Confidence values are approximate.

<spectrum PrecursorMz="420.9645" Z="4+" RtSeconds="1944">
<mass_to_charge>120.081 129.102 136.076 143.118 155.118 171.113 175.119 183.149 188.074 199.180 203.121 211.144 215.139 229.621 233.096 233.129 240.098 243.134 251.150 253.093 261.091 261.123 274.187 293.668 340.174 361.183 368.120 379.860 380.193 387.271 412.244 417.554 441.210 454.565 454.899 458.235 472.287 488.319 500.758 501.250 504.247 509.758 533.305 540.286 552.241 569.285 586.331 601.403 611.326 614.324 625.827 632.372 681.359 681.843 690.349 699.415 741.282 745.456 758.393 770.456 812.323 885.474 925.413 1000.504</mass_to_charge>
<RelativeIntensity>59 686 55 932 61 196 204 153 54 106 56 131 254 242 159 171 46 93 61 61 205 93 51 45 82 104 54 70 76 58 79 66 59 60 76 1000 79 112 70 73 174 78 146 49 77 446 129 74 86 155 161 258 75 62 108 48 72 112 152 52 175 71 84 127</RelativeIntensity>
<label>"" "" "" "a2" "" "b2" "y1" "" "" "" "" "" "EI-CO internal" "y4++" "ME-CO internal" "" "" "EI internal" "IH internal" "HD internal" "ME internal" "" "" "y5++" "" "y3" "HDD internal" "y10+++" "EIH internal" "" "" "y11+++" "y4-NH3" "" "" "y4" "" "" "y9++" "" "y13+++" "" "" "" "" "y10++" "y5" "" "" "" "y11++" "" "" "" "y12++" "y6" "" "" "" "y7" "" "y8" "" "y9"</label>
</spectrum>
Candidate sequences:
* AVMEIHDDALKPGER - 0.99
Modified residues: none
Chemical formula: C71H117N21O24S
Theoretical neutral mass: 1679.8301 Da
Bond coverage: 12 of 14
Protein: Adenine phosphoribosyltransferase (apt, A1B843)
Protein's organism: Paracoccus denitrificans

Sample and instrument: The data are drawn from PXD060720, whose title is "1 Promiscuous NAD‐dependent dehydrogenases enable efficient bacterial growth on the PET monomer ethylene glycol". Organism: Paracoccus denitrificans SD1. The sample: material: cells. The digestion used trypsin. Spectra were recorded on Orbitrap Exploris 480 using HCD fragmentation.